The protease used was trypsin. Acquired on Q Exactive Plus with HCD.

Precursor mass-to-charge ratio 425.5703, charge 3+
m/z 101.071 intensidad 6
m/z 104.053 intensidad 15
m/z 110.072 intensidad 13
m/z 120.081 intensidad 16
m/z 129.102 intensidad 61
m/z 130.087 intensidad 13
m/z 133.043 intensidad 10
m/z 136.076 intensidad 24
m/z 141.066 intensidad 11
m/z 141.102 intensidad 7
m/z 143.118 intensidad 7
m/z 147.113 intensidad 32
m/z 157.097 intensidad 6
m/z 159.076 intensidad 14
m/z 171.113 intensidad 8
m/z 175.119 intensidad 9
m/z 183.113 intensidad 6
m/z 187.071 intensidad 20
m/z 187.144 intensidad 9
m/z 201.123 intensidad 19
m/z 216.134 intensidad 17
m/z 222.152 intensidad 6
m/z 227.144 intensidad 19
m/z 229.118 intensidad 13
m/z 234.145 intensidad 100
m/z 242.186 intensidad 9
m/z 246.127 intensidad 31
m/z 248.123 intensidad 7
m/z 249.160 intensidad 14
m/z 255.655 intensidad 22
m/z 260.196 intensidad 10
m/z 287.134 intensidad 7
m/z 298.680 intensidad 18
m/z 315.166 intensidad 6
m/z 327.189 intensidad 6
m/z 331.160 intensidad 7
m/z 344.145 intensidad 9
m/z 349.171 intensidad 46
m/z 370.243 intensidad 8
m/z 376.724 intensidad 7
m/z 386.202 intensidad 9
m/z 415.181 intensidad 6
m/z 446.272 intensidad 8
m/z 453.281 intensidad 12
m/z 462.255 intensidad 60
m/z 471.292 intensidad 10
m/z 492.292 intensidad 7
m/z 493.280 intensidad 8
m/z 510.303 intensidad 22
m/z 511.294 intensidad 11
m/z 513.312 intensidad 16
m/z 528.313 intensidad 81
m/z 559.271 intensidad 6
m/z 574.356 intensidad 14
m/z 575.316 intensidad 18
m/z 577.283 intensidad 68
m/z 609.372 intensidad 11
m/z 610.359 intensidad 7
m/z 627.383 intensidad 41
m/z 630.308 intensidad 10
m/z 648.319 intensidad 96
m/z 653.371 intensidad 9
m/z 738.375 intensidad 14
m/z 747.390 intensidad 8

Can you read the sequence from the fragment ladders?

The precursor has m/z 425.5703 and charge 3+, which gives a neutral mass of 1273.689 Da.

y-ion ladder, read starting at the C-terminus, from H2O plus a proton (19.018):
y1 147.113: +128.095 = K
y2 234.145: +87.032 = S
y3 349.171: +115.026 = D
y4 462.255: +113.084 = L/I
y5 577.283: +115.028 = D
y6 648.319: +71.036 = A
y7 747.390: +99.071 = V
From: last y ion; to: whole peptide (MH+); difference: 527.31 = an open gap

b series (read from the N-terminus; start 1.007, a proton):
b2 242.186: +241.179 = maybe K + L/I; order not shown
b3 370.243: +128.057 = Q
b4 471.292: +101.049 = T
b5 528.313: +57.021 = G
b6 627.383: +99.070 = V

Partial sequence: [241.179 Da]QTGVADLDSK. Mass does not tell L from I, so L stands for either.

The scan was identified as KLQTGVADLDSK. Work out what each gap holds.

- KL: calculated 241.179, observed 241.179
The peptide's calculated mass is 1273.688 Da.

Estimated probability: 0.99
Fragment assignments:
101.071 imm(Q)
129.102 y1-H2O+
130.087 y1-NH3+
141.066 internal TG-H2O
143.118 internal VA-CO
147.113 y1+
157.097 internal GV
159.076 internal TG
171.113 internal VA
187.071 internal AD
201.123 internal DL-CO
216.134 y2-H2O+
227.144 b4-H2O++
229.118 internal DL
234.145 y2+
242.186 b2+
255.655 b5-H2O++
287.134 internal QTG
331.160 y3-H2O+
344.145 internal DLD
349.171 y3+
370.243 b3+
386.202 internal QTGV
415.181 internal ADLD
453.281 b4-H2O+
462.255 y4+
471.292 b4+
510.303 b5-H2O+
528.313 b5+
559.271 y5-H2O+
577.283 y5+
609.372 b6-H2O+
610.359 b6-NH3+
627.383 b6+
630.308 y6-H2O+
648.319 y6+
747.390 y7+